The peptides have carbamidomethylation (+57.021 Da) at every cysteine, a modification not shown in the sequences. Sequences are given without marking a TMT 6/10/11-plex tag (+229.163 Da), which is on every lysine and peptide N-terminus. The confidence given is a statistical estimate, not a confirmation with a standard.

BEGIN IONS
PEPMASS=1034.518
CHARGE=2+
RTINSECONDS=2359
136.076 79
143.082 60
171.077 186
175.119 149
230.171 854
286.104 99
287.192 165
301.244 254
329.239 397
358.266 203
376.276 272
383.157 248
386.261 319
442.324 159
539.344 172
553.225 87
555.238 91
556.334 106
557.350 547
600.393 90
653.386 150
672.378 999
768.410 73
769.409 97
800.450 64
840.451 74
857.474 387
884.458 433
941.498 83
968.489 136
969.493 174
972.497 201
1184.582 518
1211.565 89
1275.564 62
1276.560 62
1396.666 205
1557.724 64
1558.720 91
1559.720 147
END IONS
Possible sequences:
1. VLDDPDPDDGFNYK (99%)
Molecular formula: C87[13C]8H140N18[15N]2O31
Explained intensity: 70%
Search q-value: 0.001
From protein: Calumenin (CALU, O43852)
Observed mass: 2067.021 Da
Stretches of unproven order: P5-D6, P7-D8
Peaks accounted for: immonium Y 136.076, cleaved tag 230.171, a1 301.244, b1 329.239, y1-H2O 358.266, y1 376.276, b2 442.324, y2 539.344, b3 557.350, y3 653.386, b4 672.378, y4 800.450, y5-NH3 840.451, y5 857.474, b6 884.458, y6 972.497, y8 1184.582, b9 1211.565, y10 1396.666

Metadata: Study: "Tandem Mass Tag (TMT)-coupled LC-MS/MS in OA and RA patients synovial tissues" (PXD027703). The specimen is from Homo sapiens. Proteolysis: trypsin. The peptide ions were fragmented by HCD; the mass spectrometer was Q Exactive.